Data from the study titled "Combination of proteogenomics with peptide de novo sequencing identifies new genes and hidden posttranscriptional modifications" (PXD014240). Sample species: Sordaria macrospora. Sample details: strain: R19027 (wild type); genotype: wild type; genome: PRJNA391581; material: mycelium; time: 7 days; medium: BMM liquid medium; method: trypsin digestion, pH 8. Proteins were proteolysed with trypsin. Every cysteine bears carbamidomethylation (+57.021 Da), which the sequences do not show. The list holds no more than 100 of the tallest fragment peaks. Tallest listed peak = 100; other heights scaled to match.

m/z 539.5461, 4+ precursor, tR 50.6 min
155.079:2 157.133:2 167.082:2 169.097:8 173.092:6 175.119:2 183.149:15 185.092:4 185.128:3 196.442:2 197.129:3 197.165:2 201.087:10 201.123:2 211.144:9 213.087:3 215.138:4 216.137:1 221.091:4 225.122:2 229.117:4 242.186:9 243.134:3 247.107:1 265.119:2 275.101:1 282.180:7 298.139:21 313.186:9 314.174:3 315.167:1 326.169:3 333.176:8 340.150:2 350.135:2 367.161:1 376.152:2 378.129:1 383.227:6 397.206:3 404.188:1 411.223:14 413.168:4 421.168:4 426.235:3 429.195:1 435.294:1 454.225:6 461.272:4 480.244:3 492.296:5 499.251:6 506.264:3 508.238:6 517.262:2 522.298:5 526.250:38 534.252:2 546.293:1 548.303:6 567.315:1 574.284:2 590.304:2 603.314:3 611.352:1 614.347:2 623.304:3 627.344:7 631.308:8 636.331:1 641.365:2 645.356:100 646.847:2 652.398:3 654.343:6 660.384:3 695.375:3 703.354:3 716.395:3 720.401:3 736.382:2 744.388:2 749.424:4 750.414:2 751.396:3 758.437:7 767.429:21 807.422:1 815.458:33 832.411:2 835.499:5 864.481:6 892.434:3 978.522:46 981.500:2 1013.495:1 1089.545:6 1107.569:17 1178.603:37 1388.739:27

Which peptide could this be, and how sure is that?
LKPAEIDPLAEYGLPSKGEK - 99%

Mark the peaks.
internal LA-CO at 157.133 | internal PS-H2O at 167.082 | internal PA at 169.097 | internal AE-CO at 173.092 | internal PL-CO at 183.149 | internal PS at 185.092 | internal LA at 185.128 | b4-NH3^2 at 197.129 | internal AE at 201.087 | internal ID-CO at 201.123 | internal PL at 211.144 | internal DP at 213.087 | internal EI-CO at 215.138 | internal YG at 221.091 | internal EI-H2O at 225.122 | internal ID at 229.117 | b2 at 242.186 | internal EI at 243.134 | internal PLA at 282.180 | internal PAE at 298.139 | internal PSK at 313.186 | y6-H2O^2 at 314.174 | y3-H2O at 315.167 | internal IDP at 326.169 | y3 at 333.176 | internal EYG at 350.135 | internal DPLA at 397.206 | internal PAEI at 411.223 | internal AEYG at 421.168 | internal KPAE at 426.235 | internal AEID at 429.195 | y4 at 461.272 | internal PSKGE at 499.251 | internal PAEID at 526.250 | y5 at 548.303 | internal PLAEY at 574.284 | internal PAEIDP at 623.304 | b18^3 at 627.344 | internal PLAEYG at 631.308 | y6 at 645.356 | b6 at 652.398 | b7-H2O at 749.424 | y7 at 758.437 | b7 at 767.429 | y8 at 815.458 | b8 at 864.481 | y9 at 978.522 | y10-H2O at 1089.545 | y10 at 1107.569 | y11 at 1178.603 | y13 at 1388.739

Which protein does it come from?
CSN8/PSMD8/EIF3K domain-containing protein (SMACR_08575, A0A8S8ZVQ9), residues 110 to 129.